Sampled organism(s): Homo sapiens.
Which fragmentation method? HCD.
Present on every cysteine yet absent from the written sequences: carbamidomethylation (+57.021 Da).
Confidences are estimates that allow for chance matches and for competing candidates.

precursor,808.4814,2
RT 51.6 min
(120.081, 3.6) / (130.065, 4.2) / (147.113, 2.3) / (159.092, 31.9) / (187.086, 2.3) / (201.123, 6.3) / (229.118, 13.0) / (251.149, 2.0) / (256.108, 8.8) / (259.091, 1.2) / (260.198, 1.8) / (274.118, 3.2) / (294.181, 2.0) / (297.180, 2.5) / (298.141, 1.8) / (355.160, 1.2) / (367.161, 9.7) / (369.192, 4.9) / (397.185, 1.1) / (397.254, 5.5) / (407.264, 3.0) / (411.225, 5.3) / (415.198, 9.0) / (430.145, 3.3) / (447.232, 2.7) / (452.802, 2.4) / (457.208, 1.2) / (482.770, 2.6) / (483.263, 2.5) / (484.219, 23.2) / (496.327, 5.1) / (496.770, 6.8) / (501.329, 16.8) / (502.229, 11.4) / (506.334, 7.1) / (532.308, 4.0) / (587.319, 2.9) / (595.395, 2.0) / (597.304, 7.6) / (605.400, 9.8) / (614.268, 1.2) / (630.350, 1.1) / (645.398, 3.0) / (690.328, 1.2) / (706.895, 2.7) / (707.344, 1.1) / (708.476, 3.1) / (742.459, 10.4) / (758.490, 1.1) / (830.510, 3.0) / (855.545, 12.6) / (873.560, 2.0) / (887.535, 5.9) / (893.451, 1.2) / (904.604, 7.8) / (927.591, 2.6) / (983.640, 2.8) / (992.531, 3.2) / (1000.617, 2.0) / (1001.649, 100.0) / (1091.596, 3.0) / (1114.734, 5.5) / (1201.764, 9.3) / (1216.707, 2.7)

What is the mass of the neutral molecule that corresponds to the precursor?
The neutral mass is 1614.948 Da, from (m/z − 1.00728) × 2.

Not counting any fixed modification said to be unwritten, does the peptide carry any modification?
No, none.

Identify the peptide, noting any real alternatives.
DLWSLPPVLVVHLK [0.99]

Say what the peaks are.
mz,ion
147.113,y1
260.198,y2
397.254,y3
496.327,y4
595.395,y5
708.476,y6
904.604,y8
452.802,y8^2+
1001.649,y9
501.329,y9^2+
1114.734,y10
1201.764,y11
229.118,b2
415.198,b3
502.229,b4
742.459,y13-NH3^2+
397.185,b3-H2O
484.219,b4-H2O
597.304,b5-H2O
201.123,a2
251.149,internal HL
256.108,internal WS-H2O
274.118,internal WS
294.181,internal PPV
407.264,internal LPPV
506.334,internal PPVLV
605.400,internal PPVLVV
159.092,immonium W

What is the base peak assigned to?
m/z 1001.649 is identified as y9, representing the last 9 residues (PPVLVVHLK), charge 1+.

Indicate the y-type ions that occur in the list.
y1, y2, y3, y4, y5, y6, y8, y9, y10 and y11.

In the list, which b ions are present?
b2, b3 and b4.